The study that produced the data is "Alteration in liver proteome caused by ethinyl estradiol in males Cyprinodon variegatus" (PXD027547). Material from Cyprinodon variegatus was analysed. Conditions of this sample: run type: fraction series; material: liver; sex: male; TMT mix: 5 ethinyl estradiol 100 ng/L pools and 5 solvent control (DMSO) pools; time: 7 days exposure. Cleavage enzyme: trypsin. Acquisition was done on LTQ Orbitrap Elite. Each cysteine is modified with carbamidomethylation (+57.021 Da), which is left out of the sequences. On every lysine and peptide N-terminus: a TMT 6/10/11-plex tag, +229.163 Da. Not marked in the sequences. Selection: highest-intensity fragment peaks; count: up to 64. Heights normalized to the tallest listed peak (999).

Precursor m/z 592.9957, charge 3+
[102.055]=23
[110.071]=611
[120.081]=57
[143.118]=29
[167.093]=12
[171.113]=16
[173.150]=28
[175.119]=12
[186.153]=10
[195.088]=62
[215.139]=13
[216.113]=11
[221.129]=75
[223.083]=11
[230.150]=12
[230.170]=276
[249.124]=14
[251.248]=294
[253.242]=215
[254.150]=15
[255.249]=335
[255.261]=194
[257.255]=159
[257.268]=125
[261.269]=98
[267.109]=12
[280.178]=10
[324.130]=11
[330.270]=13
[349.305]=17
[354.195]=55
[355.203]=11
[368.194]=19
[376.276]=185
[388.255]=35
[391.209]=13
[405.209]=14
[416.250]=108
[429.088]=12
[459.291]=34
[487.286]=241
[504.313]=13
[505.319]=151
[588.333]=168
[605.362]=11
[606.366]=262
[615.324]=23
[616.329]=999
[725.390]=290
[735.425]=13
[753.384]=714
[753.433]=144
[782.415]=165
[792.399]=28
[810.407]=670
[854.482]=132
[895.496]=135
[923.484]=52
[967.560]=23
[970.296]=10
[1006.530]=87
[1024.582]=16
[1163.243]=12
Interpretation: WAEHGLTFTEK (near certain)
Modified residues: only the fixed ones
Elemental formula: C77[13C]8H127N17[15N]2O22
Intensity explained: 77%
Bond coverage: 10 of 10
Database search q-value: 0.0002
Protein: Non-selective voltage-gated ion channel VDAC1 (A0A3Q2CZ33)
Location: 64-74
Taxon: Cyprinodon variegatus
Order taken from the database: none
What each peak is: 376.28 [y1], 505.32 [y2], 606.37 [y3], 753.43 [y4], 854.48 [y5], 967.56 [y6], 1024.58 [y7], 416.25 [b1], 487.29 [b2], 616.33 [b3], 753.38 [b4], 810.41 [b5], 923.48 [b6], 735.43 [y4-H2O], 368.19 [b4-H2O++], 792.40 [b5-H2O], 1006.53 [b7-H2O], 388.26 [a1], 459.29 [a2], 588.33 [a3], 725.39 [a4], 782.42 [a5], 895.50 [a6], 143.12 [int(GL-CO)], 167.09 [int(HG-CO)], 171.11 [int(GL)], 195.09 [int(HG)], 215.14 [int(LT)], 221.13 [int(TF-CO)], 249.12 [int(TF)], 267.11 [int(EH)], 324.13 [int(EHG)], 102.06 [Imm-E], 110.07 [Imm-H], 120.08 [Imm-F], 230.17 [whole tag]